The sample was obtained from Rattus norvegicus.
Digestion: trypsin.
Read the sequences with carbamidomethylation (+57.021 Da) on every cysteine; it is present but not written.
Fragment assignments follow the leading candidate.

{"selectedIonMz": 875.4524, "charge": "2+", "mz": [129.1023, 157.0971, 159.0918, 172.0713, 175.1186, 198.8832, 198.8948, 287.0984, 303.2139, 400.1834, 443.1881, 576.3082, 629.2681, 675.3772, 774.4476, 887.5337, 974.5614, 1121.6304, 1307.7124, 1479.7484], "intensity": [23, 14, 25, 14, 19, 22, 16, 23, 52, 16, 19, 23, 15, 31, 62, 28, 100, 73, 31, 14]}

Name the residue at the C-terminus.
Arginine, symbol R.

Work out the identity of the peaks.
a1 129.10 | b1 157.10 | imm W 159.09 | internal NG 172.07 | y1 175.12 | internal NGD 287.10 | y2 303.21 | b4 443.19 | y5 576.31 | b5 629.27 | y6 675.38 | y7 774.45 | y8 887.53 | y9 974.56 | y10 1121.63 | y11 1307.71 | y13 1479.75

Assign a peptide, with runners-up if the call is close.
(+43.01)-LNGDWFSIVVASDKR (high)

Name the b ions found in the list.
b1, b4 and b5.

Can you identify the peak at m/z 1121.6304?
The identity of the m/z 1121.6304 peak is y10: the last 10 residues (FSIVVASDKR), charge 1+.

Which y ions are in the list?
y1, y2, y5, y6, y7, y8, y9, y10, y11 and y13.